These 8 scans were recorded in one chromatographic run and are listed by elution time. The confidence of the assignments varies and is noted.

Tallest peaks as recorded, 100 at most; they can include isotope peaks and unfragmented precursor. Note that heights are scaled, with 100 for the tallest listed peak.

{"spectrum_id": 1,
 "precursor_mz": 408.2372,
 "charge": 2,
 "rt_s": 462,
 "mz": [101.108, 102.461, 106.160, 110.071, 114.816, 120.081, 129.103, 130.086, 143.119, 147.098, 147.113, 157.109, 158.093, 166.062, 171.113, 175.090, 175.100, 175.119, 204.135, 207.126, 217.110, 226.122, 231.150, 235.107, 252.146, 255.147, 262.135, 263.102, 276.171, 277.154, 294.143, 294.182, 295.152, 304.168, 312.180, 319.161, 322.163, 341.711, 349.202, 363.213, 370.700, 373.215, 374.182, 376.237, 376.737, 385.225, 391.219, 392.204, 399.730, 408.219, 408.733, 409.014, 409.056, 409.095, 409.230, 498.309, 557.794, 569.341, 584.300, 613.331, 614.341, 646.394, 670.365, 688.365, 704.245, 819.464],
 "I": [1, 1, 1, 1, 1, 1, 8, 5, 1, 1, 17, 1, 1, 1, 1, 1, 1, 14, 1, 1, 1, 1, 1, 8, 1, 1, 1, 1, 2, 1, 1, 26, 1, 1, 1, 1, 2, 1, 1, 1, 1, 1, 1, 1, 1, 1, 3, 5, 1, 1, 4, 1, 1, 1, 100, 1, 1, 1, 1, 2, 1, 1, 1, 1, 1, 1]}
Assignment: unassigned

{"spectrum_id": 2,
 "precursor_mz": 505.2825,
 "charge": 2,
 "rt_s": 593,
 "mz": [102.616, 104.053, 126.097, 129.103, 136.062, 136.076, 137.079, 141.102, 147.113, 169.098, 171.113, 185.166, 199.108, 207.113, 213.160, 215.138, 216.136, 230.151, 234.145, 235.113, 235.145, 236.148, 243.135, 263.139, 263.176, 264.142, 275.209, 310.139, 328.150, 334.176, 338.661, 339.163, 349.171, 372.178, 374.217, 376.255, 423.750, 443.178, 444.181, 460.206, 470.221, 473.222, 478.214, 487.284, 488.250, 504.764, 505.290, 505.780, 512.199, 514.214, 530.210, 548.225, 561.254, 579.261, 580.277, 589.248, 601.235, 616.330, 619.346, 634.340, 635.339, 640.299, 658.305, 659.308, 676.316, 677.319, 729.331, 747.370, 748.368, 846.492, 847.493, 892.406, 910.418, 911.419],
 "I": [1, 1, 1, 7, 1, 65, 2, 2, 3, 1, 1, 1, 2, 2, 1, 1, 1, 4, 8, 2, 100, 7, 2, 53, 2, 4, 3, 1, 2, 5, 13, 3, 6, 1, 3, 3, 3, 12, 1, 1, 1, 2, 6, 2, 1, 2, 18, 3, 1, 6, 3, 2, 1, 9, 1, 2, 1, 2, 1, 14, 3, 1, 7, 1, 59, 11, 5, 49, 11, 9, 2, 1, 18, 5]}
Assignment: YVIEETKK 90%
Theoretical neutral mass: 1008.5492 Da
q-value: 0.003
Taxon: Methanococcus maripaludis
Matched peaks: 129.103 y1-H2O, 136.076 imm. Y, 137.079 imm. Y M+1, 147.113 y1, 185.166 int. VI-CO, 213.160 int. VI, 215.138 int. IE-CO, 230.151 int. TK, 235.145 a2, 236.148 a2 M+1, 243.135 int. IE, 263.139 b2, 264.142 b2 M+1, 275.209 y2, 372.178 int. IEE, 374.217 y6^2, 376.255 y3, 423.750 y7^2, 473.222 int. IEET, 487.284 y4-H2O, 616.330 y5-H2O, 634.340 y5, 635.339 y5 M+1, 846.492 y7, 847.493 y7 M+1
Likely co-fragmented peptide: VYAPTEDSK [z=2] - 234.145 y2, 334.176 b3, 349.171 y3, 478.214 y4, 579.261 y5, 676.316 y6, 910.418 y8

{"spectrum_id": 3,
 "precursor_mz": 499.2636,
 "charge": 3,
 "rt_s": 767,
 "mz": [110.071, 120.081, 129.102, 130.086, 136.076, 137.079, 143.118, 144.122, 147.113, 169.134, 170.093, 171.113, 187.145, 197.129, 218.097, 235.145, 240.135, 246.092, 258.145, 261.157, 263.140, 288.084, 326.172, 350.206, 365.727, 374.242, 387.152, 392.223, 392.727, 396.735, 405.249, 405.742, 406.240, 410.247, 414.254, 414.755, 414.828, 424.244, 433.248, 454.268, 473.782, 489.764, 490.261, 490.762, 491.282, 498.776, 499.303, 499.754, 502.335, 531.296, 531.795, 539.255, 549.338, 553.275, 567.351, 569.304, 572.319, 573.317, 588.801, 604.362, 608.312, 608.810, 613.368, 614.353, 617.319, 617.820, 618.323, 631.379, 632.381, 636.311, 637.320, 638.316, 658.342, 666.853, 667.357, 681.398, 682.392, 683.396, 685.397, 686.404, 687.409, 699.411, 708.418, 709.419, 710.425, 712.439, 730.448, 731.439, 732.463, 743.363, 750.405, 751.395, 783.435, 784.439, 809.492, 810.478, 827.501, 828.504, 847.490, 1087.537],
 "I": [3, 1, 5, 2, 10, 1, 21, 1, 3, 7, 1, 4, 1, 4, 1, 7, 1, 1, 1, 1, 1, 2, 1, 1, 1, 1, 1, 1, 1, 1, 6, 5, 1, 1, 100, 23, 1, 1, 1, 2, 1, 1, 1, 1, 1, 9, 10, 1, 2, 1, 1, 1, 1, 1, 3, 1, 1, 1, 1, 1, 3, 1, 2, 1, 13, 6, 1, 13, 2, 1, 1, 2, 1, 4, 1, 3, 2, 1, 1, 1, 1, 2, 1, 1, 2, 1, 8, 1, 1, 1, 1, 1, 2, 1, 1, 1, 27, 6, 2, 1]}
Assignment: no confident match

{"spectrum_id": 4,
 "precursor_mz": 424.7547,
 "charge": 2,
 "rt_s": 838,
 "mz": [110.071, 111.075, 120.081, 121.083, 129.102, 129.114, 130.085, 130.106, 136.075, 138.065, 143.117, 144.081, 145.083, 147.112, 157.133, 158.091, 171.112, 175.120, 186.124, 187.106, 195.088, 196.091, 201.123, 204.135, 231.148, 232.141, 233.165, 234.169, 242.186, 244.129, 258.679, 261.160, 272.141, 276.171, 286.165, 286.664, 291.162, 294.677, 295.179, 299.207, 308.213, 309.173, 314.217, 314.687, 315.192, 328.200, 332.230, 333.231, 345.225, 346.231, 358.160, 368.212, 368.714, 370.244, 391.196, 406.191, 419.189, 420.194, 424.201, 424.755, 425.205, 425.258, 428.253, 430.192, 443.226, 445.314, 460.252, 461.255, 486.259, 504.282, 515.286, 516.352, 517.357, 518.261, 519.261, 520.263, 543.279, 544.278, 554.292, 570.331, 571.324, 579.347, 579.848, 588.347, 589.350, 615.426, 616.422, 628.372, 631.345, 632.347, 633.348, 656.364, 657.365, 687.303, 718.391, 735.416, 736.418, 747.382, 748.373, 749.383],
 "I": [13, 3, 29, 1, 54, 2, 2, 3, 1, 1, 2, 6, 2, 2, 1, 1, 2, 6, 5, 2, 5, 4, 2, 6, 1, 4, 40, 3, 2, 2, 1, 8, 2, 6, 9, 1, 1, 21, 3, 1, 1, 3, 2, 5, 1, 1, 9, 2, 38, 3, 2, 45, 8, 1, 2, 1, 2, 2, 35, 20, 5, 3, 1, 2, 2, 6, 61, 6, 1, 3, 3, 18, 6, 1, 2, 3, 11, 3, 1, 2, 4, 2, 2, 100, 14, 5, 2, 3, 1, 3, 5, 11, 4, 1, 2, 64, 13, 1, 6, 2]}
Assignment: IFKDLGR 95%
Theoretical neutral mass: 847.4916 Da
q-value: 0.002
Taxon: Methanococcus maripaludis
Matched peaks: 120.081 imm. F, 121.083 imm. F M+1, 129.114 imm. R, 158.091 y1-NH3, 175.120 y1, 232.141 y2, 233.165 a2, 234.169 a2 M+1, 244.129 b4-NH3^2, 261.160 b2, 276.171 int. FK, 286.165 y5-NH3^2, 286.664 y5-NH3^2 M+1, 294.677 y5^2, 295.179 y5^2 M+1, 328.200 y3-NH3, 345.225 y3, 346.231 y3 M+1, 368.212 y6^2, 368.714 y6^2 M+1, 391.196 int. FKD, 424.755 prec^2, 425.258 prec^2 M+1, 443.226 y4-NH3, 460.252 y4, 461.255 y4 M+1, 504.282 b4, 570.331 y5-H2O, 571.324 y5-NH3, 588.347 y5, 589.350 y5 M+1, 718.391 y6-NH3, 735.416 y6, 736.418 y6 M+1
Likely co-fragmented peptide: LGKEDIVAIKGK [z=3] - 147.112 y1, 171.112 b2, 204.135 y2, 299.207 b3, 332.230 y3, 428.253 b4, 445.314 y4, 516.352 y5, 543.279 b5, 656.364 b6

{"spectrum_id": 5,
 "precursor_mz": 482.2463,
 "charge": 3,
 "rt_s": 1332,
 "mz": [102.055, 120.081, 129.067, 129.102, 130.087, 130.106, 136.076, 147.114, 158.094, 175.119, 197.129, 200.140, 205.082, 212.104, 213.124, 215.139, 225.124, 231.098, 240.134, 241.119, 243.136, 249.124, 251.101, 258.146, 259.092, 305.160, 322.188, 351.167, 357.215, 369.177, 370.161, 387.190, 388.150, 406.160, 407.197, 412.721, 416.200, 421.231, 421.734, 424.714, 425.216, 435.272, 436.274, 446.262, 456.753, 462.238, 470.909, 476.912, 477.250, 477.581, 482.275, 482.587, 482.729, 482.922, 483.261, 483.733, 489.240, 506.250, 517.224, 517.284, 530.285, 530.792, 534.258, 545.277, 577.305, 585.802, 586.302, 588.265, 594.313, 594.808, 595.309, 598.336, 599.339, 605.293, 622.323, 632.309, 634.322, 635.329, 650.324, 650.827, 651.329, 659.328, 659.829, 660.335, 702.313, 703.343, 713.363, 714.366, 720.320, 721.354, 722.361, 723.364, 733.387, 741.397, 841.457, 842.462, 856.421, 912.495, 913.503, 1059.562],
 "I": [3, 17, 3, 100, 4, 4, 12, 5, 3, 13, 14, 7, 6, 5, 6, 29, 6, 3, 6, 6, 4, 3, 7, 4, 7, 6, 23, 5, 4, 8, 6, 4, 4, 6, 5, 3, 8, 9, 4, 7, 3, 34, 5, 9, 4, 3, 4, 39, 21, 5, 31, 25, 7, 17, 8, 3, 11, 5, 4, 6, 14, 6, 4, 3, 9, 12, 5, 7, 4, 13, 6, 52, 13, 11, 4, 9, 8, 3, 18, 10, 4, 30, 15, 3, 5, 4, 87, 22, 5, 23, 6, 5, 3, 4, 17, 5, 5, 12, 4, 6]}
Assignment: no confident match

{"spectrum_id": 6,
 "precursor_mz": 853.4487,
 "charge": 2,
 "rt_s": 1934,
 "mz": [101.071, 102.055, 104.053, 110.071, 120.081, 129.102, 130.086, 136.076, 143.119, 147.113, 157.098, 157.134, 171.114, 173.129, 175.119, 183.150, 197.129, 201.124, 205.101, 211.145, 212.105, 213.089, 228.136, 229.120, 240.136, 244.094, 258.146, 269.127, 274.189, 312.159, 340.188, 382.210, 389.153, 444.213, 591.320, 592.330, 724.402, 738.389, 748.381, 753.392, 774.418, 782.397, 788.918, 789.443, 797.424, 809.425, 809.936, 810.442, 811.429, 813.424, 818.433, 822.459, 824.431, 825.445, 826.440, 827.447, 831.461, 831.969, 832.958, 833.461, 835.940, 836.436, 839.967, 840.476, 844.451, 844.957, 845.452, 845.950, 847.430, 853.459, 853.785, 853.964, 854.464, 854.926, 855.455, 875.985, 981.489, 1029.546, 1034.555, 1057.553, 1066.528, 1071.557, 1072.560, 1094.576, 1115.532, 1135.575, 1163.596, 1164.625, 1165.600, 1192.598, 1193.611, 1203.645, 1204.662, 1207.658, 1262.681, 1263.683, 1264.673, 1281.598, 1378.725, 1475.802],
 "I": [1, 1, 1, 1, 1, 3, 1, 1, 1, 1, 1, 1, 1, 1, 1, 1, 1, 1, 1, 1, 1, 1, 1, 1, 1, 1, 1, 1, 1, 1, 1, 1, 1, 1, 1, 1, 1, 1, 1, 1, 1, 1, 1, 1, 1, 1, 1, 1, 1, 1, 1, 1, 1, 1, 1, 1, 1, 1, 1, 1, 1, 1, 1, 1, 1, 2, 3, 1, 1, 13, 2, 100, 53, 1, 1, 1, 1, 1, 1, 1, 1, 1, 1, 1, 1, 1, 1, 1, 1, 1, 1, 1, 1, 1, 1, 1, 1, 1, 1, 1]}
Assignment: LSNEVEDMVLDSVKK 60%
Matched peaks: 102.055 imm. E, 104.053 imm. M, 129.102 y1-H2O, 130.086 y1-NH3, 147.113 y1, 173.129 a2, 201.124 b2, 444.213 b4, 753.392 y13^2, 844.451 prec-H2O^2, 1034.555 y9, 1163.596 y10, 1262.681 y11, 1263.683 y11 M+1

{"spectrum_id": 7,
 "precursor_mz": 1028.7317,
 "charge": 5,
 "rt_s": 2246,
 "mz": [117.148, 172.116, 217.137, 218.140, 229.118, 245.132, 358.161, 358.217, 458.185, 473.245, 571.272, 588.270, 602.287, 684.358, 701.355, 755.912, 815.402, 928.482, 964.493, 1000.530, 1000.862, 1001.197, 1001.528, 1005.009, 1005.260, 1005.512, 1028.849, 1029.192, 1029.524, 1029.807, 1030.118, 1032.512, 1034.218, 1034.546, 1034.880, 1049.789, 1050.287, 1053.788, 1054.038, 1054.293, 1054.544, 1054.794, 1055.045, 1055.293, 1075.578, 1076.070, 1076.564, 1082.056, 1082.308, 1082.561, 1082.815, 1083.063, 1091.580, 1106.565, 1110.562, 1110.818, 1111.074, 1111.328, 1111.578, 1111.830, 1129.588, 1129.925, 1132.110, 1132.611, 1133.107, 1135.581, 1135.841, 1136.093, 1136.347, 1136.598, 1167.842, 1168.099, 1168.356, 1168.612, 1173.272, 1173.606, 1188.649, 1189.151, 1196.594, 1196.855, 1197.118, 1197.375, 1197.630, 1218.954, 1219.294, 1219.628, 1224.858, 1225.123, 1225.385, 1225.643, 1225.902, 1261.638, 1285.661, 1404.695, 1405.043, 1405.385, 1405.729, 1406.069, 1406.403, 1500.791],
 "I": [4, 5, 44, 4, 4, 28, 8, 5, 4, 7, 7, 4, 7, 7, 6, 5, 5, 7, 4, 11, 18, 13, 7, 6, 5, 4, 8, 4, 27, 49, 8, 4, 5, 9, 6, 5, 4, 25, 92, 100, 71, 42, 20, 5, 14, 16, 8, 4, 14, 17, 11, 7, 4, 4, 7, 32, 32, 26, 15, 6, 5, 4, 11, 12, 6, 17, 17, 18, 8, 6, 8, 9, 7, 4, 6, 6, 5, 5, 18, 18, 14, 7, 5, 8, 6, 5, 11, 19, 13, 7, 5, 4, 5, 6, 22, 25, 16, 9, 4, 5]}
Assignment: none found

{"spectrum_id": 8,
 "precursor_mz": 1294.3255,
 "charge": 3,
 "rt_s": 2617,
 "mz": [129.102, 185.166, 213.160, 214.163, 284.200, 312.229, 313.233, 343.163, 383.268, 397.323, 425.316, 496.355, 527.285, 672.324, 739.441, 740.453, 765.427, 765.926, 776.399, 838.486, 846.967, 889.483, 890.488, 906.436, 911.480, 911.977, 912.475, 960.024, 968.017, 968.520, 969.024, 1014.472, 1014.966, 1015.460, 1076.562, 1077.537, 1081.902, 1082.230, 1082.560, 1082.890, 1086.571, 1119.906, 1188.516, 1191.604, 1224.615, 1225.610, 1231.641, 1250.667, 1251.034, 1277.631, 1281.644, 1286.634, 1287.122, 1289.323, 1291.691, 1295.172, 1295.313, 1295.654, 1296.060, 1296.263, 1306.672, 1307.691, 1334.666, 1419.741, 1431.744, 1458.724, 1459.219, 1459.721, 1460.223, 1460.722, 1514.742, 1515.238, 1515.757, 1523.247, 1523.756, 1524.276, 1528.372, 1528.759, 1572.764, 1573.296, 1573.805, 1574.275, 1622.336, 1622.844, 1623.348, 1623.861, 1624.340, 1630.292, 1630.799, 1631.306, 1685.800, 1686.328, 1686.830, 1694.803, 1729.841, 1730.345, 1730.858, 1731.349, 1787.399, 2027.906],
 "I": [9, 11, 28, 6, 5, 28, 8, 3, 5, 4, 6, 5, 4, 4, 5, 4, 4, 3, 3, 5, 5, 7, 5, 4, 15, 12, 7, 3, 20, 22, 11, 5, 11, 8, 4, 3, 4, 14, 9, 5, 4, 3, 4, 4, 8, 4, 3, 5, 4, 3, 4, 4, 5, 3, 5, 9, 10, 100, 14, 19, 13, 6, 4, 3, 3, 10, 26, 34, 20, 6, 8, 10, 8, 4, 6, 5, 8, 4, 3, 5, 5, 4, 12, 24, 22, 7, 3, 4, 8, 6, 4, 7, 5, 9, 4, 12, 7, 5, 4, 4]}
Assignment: no confident match

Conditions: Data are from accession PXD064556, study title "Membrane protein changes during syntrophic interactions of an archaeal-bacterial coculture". The study's record names Nitratidesulfovibrio vulgaris str. Hildenborough and Methanococcus maripaludis S2. Recorded for this sample: treatment: monoculture; material: whole cells; medium: CCMA medium, anaerobic, 37 °C; time: stationary phase. Enzymatic digestion was performed using trypsin. The spectra come from Orbitrap Exploris 480, and fragmentation was by HCD.